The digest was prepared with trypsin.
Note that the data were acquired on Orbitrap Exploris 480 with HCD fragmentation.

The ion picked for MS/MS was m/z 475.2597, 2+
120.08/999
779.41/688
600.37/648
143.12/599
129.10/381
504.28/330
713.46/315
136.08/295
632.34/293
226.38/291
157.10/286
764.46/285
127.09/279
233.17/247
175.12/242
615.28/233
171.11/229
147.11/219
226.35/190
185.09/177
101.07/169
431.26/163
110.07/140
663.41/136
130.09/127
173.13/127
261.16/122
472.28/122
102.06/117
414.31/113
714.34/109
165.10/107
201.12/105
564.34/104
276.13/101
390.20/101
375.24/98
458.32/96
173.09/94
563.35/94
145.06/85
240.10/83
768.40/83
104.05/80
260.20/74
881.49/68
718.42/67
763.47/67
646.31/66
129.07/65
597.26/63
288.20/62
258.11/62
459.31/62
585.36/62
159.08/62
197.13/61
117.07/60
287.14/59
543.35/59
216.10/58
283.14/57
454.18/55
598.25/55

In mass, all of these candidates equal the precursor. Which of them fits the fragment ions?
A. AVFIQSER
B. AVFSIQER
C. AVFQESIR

C. Tally of matched b and y ions: 6 for A, 5 for B and 8 for C.

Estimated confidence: 99%
Peak annotations: 101.07 imm. Q | 102.06 imm. E | 120.08 imm. F | 143.12 a2+ | 171.11 b2+ | 175.12 y1+ | 288.20 y2+ | 375.24 y3+ | 390.20 y6++ | 504.28 y4+ | 632.34 y5+ | 779.41 y6+